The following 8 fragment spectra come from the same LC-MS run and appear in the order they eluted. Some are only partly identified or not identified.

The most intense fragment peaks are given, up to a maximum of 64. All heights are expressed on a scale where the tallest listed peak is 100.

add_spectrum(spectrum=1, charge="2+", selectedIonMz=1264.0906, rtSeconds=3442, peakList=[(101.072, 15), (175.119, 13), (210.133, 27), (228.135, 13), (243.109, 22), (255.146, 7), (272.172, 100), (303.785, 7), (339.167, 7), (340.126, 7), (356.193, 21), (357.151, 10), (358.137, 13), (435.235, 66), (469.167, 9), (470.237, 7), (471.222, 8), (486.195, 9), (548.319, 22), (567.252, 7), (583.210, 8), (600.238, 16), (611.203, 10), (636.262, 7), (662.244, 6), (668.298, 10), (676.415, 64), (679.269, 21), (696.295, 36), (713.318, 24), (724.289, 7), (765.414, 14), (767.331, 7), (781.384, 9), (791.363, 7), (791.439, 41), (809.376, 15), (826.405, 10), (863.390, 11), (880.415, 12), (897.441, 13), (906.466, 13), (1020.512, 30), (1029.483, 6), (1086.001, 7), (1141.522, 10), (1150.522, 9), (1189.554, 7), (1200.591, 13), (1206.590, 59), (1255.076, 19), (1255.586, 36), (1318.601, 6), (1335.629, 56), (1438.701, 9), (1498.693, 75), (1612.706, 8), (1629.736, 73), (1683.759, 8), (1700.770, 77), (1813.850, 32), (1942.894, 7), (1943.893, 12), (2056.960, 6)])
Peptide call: INQNNELAMYEWNDDKLYPR picked at isotope +1 (99%)
Monoisotopic mass: 2525.1645 Da | Residues the ladder does not order: I1-N2
Annotation: y2 272.172 | y13 1700.770 | y11 1498.693 | y12 1629.736 | y3 435.235 | y5 676.415 | y9 1206.590 | y10 1335.629 | y6 791.439 | b6-NH3 696.295 | precursor-NH3²⁺ iso1 1255.586 | y14 1813.850 | y8 1020.512 | b6 713.318 | y4 548.319 | internal-NQ 243.109 | b3 356.193 | precursor-NH3²⁺ 1255.076 | b7-NH3 809.376 | imm. Q 101.072 | b2 228.135 | b8 897.441 | internal-NNE 358.137 | y7 906.466 | y1 175.119 | y15 iso1 1943.893 | b8-NH3 880.415 | b7 826.405 | internal-NQN 357.151 | y18-NH3²⁺ 1141.522 | internal-QNNE 486.195 | y13-NH3 1683.759 | y12-NH3 1612.706 | internal-NNEL 471.222 | y2-NH3 255.146 | y15 1942.894 | internal-NNE-H2O 340.126 | y9-NH3 1189.554 | y17²⁺ 1086.001 | b5-NH3 567.252 | b3-NH3 339.167 | b4 470.237 | y16 2056.960 | y10-NH3 1318.601

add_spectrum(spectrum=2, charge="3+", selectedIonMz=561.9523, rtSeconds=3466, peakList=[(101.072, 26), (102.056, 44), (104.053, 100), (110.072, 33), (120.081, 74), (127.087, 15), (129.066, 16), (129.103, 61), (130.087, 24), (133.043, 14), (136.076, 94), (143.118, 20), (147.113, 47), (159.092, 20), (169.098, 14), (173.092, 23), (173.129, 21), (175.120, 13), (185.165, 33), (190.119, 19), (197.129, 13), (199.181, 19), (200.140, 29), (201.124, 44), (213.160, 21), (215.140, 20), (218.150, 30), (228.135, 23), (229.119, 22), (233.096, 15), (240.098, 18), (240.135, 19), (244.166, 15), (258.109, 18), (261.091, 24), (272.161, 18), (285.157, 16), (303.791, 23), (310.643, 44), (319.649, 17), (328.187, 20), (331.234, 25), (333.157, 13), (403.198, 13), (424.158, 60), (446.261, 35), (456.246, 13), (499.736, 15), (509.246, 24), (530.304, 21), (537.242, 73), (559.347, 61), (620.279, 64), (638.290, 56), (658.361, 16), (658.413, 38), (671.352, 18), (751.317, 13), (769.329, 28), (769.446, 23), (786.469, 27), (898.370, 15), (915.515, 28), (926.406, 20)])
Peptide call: HN(deam)GNITMEQVIDIAK (85%) / HNGN(deam)ITMEQVIDIAK (10%)
The peaks do not settle the modification site.
Monoisotopic mass: 1682.8298 Da | Residues the ladder does not order: H1-N4
Annotation, taking the likeliest candidate: imm. M 104.053 | b5 537.242 | b6-H2O 620.279 | y5 559.347 | y1-H2O 129.103 | b4 424.158 | b6 638.290 | y1 147.113 | b6-H2O²⁺ 310.643 | y2-NH3 201.124 | imm. E 102.056 | y6 658.413 | y4 446.261 | imm. H 110.072 | internal-VI-CO 185.165 | y2 218.150 | y2-H2O 200.140 | y8 915.515 | b7 769.329 | y7 786.469 | imm. Q 101.072 | y3 331.234 | y1-NH3 130.087 | a5 509.246 | internal-ME 261.091 | internal-NI 228.135 | y7-NH3 769.446 | internal-ID 229.119 | internal-VI 213.160 | internal-VID 328.187 | internal-IT 215.140 | internal-EQ-H2O 240.098 | internal-EQ 258.109 | b6²⁺ 319.649 | internal-GNI 285.157 | internal-TM 233.096 | b8 898.370 | b7-H2O 751.317 | internal-IT-H2O 197.129 | internal-QVID 456.246

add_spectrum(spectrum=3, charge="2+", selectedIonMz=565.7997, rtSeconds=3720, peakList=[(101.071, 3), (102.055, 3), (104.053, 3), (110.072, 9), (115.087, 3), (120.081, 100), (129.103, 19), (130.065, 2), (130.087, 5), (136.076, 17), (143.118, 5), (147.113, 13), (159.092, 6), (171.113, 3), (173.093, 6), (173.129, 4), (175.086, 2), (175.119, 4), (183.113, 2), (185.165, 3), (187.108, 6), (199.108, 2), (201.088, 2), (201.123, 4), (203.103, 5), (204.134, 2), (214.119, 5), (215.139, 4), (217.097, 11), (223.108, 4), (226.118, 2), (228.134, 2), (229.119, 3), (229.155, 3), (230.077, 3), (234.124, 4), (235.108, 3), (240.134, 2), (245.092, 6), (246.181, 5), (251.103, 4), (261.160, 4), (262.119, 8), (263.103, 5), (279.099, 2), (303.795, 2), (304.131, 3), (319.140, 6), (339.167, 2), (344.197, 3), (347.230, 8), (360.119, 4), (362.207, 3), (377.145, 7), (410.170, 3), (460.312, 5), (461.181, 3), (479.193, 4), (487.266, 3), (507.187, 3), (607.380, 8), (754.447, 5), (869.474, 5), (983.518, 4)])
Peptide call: FNDFFLTVK (99%)
Monoisotopic mass: 1129.5808 Da | Residues the ladder does not order: none
Annotation: imm. F 120.081 | y1-H2O 129.103 | y1 147.113 | y5 607.380 | b2 262.119 | y3 347.230 | b3 377.145 | b2-NH3 245.092 | y4 460.312 | y7 869.474 | internal-DF 263.103 | y2 246.181 | y6 754.447 | y1-NH3 130.087 | internal-TV 201.123 | y8 983.518 | internal-TV-CO 173.129 | internal-LT 215.139 | b3-NH3 360.119 | internal-FL 261.160 | a2 234.124 | internal-ND 230.077 | internal-DFF 410.170 | internal-FLT 362.207 | internal-FLT-H2O 344.197 | internal-DF-CO 235.108 | y2-NH3 229.155 | b4-NH3 507.187 | internal-TV-H2O 183.113

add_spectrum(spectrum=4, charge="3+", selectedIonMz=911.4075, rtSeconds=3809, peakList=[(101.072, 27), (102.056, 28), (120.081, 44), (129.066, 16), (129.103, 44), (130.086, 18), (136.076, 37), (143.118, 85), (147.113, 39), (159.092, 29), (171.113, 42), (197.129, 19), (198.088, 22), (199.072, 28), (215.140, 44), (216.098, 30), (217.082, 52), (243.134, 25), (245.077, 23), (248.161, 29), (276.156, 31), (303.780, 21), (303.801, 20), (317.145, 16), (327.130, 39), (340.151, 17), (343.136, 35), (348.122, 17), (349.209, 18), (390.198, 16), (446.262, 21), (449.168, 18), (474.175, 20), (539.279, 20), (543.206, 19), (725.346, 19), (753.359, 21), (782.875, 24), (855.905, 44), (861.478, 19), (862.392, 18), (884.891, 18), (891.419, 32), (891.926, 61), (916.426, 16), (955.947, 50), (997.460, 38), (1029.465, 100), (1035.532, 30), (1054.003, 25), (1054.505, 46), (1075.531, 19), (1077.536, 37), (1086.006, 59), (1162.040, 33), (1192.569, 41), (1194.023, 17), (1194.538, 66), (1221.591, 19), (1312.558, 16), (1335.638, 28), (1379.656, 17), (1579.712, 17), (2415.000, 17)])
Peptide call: AGSESEIM(ox)EAFNAWDSEGRGEITTK picked at isotope +1 (99%)
Monoisotopic mass: 2730.2079 Da | Residues the ladder does not order: A1-G2, S5-E6, F11-N12, A13-W14, S16-E17, G18-I22
Annotation: y18²⁺ 1029.465 | y16²⁺ iso1 891.926 | y19²⁺ 1086.006 | y17²⁺ 955.947 | y19-CH4SO²⁺ iso1 1054.505 | imm. F 120.081 | y1-H2O 129.103 | y15²⁺ 855.905 | y11 1192.569 | y1 147.113 | b4-H2O 327.130 | y18-CH4SO²⁺ 997.460 | y10 1077.536 | y21-CH4SO²⁺ 1162.040 | y16²⁺ 891.419 | b3 216.098 | y2 248.161 | imm. W 159.092 | imm. E 102.056 | a2 101.072 | y19-CH4SO²⁺ 1054.003 | b3-H2O 198.088 | y10²⁺ 539.279 | y8 861.478 | b6-H2O 543.206 | y13²⁺ 725.346 | y3 349.209 | y1-NH3 130.086 | y21²⁺ 1194.023 | internal-M(ox)EA 348.122 | b2 129.066

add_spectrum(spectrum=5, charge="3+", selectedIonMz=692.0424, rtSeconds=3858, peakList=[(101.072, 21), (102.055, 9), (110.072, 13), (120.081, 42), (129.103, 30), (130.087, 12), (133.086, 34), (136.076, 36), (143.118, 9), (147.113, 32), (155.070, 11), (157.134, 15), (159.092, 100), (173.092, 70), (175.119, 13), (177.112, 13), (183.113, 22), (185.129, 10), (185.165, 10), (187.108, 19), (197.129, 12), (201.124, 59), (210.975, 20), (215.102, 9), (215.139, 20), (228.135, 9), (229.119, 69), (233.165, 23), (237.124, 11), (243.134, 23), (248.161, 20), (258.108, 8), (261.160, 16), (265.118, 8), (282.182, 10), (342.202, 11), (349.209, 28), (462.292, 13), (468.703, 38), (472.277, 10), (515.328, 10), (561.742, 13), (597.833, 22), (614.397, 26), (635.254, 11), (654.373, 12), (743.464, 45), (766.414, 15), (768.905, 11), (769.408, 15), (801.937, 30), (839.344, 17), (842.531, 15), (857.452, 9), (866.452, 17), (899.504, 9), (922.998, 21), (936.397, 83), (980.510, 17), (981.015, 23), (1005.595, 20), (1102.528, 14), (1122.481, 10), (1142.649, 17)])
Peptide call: LDLEANQFHYVPLAITTK picked at isotope +1 (99%)
Monoisotopic mass: 2072.0942 Da | Residues the ladder does not order: N6-F8, P12-A14
Annotation: b2 229.119 | a2 201.124 | y7 743.464 | imm. F 120.081 | imm. Y 136.076 | y1 147.113 | y1-H2O 129.103 | y14²⁺ 801.937 | y3 349.209 | y17²⁺ iso1 981.015 | y16²⁺ 922.998 | imm. Q 101.072 | y2 248.161 | y9 1005.595 | y15²⁺ 866.452 | y10 1142.649 | y17²⁺ 980.510 | y13²⁺ 766.414 | y8 842.531 | imm. H 110.072 | y4 462.292 | y1-NH3 130.087 | b3 342.202 | internal-PLA 282.182 | y15-H2O²⁺ 857.452 | imm. E 102.055

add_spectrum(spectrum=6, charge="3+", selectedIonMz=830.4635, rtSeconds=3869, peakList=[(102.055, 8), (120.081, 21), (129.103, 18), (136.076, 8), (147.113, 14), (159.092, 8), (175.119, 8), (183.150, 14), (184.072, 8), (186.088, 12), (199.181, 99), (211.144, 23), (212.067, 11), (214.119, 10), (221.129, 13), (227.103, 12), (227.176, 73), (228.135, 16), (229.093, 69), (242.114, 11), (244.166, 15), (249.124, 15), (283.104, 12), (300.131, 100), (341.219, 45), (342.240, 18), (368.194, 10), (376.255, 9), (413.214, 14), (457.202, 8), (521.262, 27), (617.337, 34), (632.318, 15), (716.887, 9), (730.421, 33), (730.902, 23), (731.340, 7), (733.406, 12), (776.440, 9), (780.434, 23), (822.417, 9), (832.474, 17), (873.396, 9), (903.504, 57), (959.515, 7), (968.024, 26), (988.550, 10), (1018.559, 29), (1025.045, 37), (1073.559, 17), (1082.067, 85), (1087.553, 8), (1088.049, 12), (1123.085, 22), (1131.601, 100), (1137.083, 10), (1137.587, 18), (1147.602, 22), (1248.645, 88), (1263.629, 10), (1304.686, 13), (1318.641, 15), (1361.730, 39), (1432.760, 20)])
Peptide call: LIVNNQ(deam)FVVRPTYNVIGTINGR picked at isotope +1 (80%) / LIVNN(deam)QFVVRPTYNVIGTINGR picked at isotope +1 (10%)
Annotation, taking the likeliest candidate: y20²⁺ 1131.601 | a2 199.181 | y19²⁺ 1082.067 | b2 227.176 | internal-NN 229.093 | y16²⁺ 903.504 | y18²⁺ 1025.045 | y6 617.337 | y7 730.421 | y17²⁺ 968.024 | y14²⁺ 780.434 | y13²⁺ 730.902 | y20-NH3²⁺ 1123.085 | imm. F 120.081 | y19-NH3²⁺ 1073.559 | internal-IN 228.135 | y12 1304.686 | internal-VN 214.119 | imm. Y 136.076 | y1 175.119 | internal-VNNQ(deam) 457.202 | y17-NH3²⁺ 959.515

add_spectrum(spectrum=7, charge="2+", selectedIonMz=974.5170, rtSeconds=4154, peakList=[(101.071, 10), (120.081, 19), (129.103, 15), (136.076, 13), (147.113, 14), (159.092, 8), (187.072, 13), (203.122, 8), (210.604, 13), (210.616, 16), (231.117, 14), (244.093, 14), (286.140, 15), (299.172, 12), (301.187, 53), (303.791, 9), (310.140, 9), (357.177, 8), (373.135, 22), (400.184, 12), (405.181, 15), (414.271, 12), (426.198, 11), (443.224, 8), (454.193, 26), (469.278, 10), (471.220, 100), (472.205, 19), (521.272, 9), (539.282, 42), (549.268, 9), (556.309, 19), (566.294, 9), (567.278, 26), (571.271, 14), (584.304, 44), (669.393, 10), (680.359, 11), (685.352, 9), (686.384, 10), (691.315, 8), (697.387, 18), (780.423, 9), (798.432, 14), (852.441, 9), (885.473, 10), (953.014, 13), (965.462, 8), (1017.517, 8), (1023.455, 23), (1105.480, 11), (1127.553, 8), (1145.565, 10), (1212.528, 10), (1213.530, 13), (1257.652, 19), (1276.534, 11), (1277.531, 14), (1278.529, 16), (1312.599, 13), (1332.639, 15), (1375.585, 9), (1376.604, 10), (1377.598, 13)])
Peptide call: M(ox)VESILIQMAQSGQLPGK picked at isotope +2 (40%) / MVESILIQM(ox)AQSGQLPGK picked at isotope +2 (25%) / KPESAALTSEGQKTKENK picked at isotope +2 (10%)
Annotation, taking the likeliest candidate: y3 301.187 | y12 1257.652 | y1-H2O 129.103 | y1 147.113 | y4 414.271 | imm. Q 101.071 | y9 885.473 | y7 686.384 | y11-NH3 1127.553

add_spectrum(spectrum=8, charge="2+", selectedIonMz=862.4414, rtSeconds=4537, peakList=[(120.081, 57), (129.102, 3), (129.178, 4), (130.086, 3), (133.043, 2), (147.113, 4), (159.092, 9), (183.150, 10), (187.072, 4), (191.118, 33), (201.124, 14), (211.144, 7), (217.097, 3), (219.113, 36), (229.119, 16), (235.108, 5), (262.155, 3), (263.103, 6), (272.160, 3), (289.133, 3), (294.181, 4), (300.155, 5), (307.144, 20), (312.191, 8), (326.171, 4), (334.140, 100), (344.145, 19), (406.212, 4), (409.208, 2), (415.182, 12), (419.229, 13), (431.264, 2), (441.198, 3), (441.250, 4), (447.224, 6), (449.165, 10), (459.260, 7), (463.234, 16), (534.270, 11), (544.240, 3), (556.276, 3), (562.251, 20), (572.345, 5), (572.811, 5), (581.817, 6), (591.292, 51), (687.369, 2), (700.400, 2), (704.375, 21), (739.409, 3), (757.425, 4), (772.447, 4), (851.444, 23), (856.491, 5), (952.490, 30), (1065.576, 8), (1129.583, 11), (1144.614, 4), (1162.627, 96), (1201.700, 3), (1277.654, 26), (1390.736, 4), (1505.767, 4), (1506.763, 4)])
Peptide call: FADLDPLTFIGGGVC(pam)K (45%)
Annotation: b3 334.140 | y11 1162.627 | imm. F 120.081 | y6 591.292 | b2 219.113 | a2 191.118 | y9 952.490 | y12 1277.654 | y8 851.444 | y7 704.375 | b5 562.251 | internal-DLD 344.145 | internal-DL 229.119 | internal-DL-CO 201.124 | a4 419.229 | internal-ADLD 415.182 | y5 534.270 | internal-PL-CO 183.150 | y10 1065.576 | internal-PLT 312.191 | internal-PL 211.144 | internal-PLTF 459.260 | b4 447.224 | y11²⁺ 581.817 | y11-H2O²⁺ 572.811 | internal-ADL 300.155 | internal-PLTFI 572.345 | y13 1390.736 | internal-LDP 326.171 | internal-PLT-H2O 294.181 | y11-H2O 1144.614 | y14 iso1 1506.763 | y1 147.113 | y14 1505.767 | internal-AD 187.072 | y1-H2O 129.102 | b5-H2O 544.240 | y1-NH3 130.086 | internal-DLDP 441.198

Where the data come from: The sample was taken from Actinia fragacea. Recorded for this sample: extract: SDT buffer protein extract, trypsin digest. For digestion, trypsin was used. Which instrument and fragmentation? Q Exactive HF and HCD.